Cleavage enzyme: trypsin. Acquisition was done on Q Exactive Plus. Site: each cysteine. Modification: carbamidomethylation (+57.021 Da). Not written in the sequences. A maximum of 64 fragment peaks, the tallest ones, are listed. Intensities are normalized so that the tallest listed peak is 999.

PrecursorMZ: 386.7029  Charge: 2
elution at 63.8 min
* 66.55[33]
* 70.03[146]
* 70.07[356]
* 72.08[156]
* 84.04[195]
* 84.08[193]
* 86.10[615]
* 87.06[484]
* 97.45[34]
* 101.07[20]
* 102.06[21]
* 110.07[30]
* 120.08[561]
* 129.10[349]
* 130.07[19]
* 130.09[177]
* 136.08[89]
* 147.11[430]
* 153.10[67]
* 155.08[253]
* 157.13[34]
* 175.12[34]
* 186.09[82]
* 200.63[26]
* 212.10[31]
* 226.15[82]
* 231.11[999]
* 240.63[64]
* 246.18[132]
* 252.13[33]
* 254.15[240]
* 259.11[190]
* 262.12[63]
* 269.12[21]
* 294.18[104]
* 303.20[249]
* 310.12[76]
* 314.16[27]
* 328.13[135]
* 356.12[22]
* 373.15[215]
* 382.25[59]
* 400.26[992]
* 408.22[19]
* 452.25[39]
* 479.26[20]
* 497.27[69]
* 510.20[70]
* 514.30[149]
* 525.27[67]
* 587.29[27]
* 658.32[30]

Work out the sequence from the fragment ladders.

Precursor neutral mass is 771.391 Da (m/z 386.7029, charge state 2+).

From the C-terminus, the y series, with water plus one proton (19.018) as its origin:
y1 147.11: +128.09 = K
y2 246.18: +99.07 = V
y3 303.20: +57.02 = G
y4 400.26: +97.06 = P
y5 514.30: +114.04 = N
Last y ion to MH+: 258.10 = a gap consistent with E + E

The b series goes from the N-terminus, and its starting value is a proton (1.007):
b2 259.11: +258.10 = a gap consistent with E + E
b3 373.15: +114.04 = N

Sequence with mass gaps: (258.10 Da)NPGVK.

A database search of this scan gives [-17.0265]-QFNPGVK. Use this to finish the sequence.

[-17.0265]-QF accounts for the 258.10 gap (calc. 258.100).
Total: 771.392 Da calculated, 771.391 Da from the precursor.

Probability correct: 0.99
Annotation: P immonium 70.07, V immonium 72.08, a1 84.04, K-NH3 immonium 84.08, N immonium 87.06, Q immonium 101.07, F immonium 120.08, y1-H2O 129.10, y1-NH3 130.09, y1 147.11, int PG 155.08, y4++ 200.63, int NP 212.10, a2 231.11, y2 246.18, int PGV 254.15, b2 259.11, int FN 262.12, int NPG 269.12, y3 303.20, b3-NH3 356.12, b3 373.15, y4-H2O 382.25, y4 400.26, y5-NH3 497.27, b5-NH3 510.20, y5 514.30